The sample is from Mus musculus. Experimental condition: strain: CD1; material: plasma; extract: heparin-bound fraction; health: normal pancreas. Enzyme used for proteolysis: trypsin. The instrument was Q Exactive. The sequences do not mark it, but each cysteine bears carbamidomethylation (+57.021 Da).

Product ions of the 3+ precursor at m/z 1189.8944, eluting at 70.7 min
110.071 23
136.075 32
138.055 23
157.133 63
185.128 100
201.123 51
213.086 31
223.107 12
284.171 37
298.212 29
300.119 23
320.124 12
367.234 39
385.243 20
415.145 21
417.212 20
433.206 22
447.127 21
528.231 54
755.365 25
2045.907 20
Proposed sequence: ALLSYSIETSDLETPDSIDINCEVFNIEDHK - 60%
Assigned peaks: 284.171: y2+, 755.365: y6+, 185.128: b2+, 298.212: b3+, 385.243: b4+, 367.234: b4-H2O+, 157.133: a2+, 201.123: internal LS, 213.086: internal PD, 300.119: internal PDS, 528.231: internal PDSID, 110.071: H immonium, 136.075: Y immonium